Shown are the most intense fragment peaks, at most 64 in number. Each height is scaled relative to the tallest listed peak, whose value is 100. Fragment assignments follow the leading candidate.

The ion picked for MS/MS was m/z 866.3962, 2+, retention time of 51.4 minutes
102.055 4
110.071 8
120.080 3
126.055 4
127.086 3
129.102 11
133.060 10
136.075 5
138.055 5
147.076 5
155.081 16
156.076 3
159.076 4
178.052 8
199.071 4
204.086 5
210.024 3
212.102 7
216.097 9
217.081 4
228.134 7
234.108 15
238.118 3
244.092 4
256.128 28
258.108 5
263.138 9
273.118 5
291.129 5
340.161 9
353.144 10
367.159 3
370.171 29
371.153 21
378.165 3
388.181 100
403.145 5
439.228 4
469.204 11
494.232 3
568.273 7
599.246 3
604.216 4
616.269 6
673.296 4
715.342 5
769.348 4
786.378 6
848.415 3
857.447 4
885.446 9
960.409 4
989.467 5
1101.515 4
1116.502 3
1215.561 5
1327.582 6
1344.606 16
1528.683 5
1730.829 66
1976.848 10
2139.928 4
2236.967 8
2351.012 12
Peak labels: 133.060 y_1 +N, 234.108 y_2 +T, 291.129 y_3 +G, 388.181 y_4 +P, 439.228 b_4, 568.273 b_5 +E, 715.342 b_6 +F, 885.446 b_8 +GL, 1101.515 b_10 +SE, 1215.561 b_11 +N, 1344.606 b_12 +E, 216.097 y_2-H2O, 217.081 y_2-NH3, 273.118 y_3-H2O, 370.171 y_4-H2O, 371.153 y_4-NH3, 1327.582 b_12-NH3, 857.447 a_8, 127.086 internal PG-CO, 155.081 internal PG, 159.076 internal GT, 212.102 internal PN, 238.118 internal PGT-H2O, 244.092 internal EN, 256.128 internal PGT, 258.108 internal QE, 340.161 internal PNQ, 469.204 internal PNQE, 616.269 internal PNQEF, 673.296 internal PNQEFG, 102.055 immonium E, 120.080 immonium F
Peptide call: VPNQEFGLSENEPGTN
Reliability: 99%
Mods: none; Molecular formula: C73H110N20O29; Calculated mass: 1730.7748 Da; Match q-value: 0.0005; Protein: Gastricsin (Pgc, Q9D7R7); Neutral mass: 1730.778 Da; Residues whose order the peaks leave open: V1-Q4, G7-L8, S9-E10

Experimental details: Species: Mus musculus. Digestion enzyme: none used. Instrument = Q Exactive.